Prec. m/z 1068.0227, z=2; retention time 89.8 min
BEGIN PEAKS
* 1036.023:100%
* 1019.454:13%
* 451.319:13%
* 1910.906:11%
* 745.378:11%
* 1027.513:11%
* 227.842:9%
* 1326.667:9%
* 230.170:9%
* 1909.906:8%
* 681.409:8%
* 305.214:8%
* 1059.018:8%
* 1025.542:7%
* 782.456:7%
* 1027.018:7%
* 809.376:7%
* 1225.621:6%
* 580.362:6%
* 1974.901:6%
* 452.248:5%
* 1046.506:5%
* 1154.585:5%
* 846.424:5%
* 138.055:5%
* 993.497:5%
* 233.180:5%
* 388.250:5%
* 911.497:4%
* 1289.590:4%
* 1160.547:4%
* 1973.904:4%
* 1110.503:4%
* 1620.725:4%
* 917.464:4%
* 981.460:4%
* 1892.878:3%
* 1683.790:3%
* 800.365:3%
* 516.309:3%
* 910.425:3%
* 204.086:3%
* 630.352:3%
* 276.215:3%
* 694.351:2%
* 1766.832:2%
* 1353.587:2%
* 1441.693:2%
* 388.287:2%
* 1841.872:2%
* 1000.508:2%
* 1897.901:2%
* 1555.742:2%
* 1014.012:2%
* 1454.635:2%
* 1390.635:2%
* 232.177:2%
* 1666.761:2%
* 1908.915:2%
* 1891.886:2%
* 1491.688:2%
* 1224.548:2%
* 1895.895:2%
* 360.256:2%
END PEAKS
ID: [TMTpro]-M[Oxidation]QNDTAENETTEK[TMTpro] 0.99
Theoretical neutral mass: 2134.0345 Da
Share of listed intensity explained: 67%
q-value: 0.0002
Protein: Caldesmon (CALD1, Q05682)
Position in protein: 137-149
Species: Homo sapiens
Observed mass: 2134.031 Da
Residues the ladder does not order: none
Labelled peaks: intact tag = 305.214; y1 = 451.319; b1 = 452.248; b2-CH4SO = 516.309; y2 = 580.362; b3-CH4SO = 630.352; y3 = 681.409; b3 = 694.351; b4-CH4SO = 745.378; y4 = 782.456; b4 = 809.376; b5-CH4SO = 846.424; b5 = 910.425; y5 = 911.497; b6-CH4SO = 917.464; b6 = 981.460; y6 = 1025.542; parent-CH4SO^2+ = 1036.023; b7-CH4SO = 1046.506; parent-H2O^2+ = 1059.018; b7 = 1110.503; y7 = 1154.585; b8-CH4SO = 1160.547; b8 = 1224.548; y8 = 1225.621; b9-CH4SO = 1289.590; y9 = 1326.667; b9 = 1353.587; b10-CH4SO = 1390.635; y10 = 1441.693; b10 = 1454.635; b11-CH4SO = 1491.688; y11 = 1555.742; b12-CH4SO = 1620.725; y12-NH3 = 1666.761; y12 = 1683.790

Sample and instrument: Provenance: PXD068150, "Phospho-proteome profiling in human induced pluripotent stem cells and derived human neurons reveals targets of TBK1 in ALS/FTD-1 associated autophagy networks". Sampled organism(s): Homo sapiens. Sample conditions: method: TMTpro 18-plex, Orbitrap HCD MS2. Enzyme used for proteolysis: trypsin. The fragmentation method was HCD.